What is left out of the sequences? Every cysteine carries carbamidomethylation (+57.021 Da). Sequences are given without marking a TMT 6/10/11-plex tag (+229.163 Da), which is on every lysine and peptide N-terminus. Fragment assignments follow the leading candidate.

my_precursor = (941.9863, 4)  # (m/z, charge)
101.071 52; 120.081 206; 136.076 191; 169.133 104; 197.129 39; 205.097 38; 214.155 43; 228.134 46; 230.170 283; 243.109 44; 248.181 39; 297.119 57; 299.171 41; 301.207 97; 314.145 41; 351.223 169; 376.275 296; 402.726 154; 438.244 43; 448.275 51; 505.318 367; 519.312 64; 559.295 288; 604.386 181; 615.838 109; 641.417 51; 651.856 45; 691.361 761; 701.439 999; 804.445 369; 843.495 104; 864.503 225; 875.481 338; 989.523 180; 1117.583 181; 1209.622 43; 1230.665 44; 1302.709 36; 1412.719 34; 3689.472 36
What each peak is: 701.439 is y4 | 691.361 is b5 | 804.445 is b6 | 505.318 is y2 | 875.481 is b7 | 376.275 is y1 | 230.170 is whole tag | 864.503 is y5 | 120.081 is F immonium | 136.076 is Y immonium | 1117.583 is b9 | 604.386 is y3 | 989.523 is b8 | 351.223 is y4²⁺ | 169.133 is int(PV-CO) | 301.207 is b1 | 519.312 is b3 | 101.071 is Q immonium | 448.275 is b2 | 228.134 is int(VQ) | 243.109 is int(NQ) | 1230.665 is b10 | 299.171 is int(IAN) | 314.145 is int(ANQ) | 197.129 is int(PV) | 205.097 is int(FG) | 1412.719 is y10
Candidate: AFAGDIANQLATDAVQIFGGYGFNTEYPVEK
Conf.: confident
PTMs: only the fixed ones
Calculated monoisotopic mass: 3763.9139 Da
Mass error: +0.6 ppm
Share of listed intensity explained: 84%
Cleavages seen: 15 of 30
From protein: Medium-chain specific acyl-CoA dehydrogenase, mitochondrial (Acadm, P45952)
Location: 359-389
Species: Mus musculus
Precursor neutral mass: 3763.916 Da
Residues the ladder does not order: G4-D5, A11-Y21, G22-E26

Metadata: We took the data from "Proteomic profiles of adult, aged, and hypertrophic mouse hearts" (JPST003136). Sample origin: Mus musculus. Conditions of this sample: strain: C57BL/6J; material: heart left ventricle. Proteins were cut into peptides with trypsin. MS/MS on Q Exactive, fragmentation by HCD.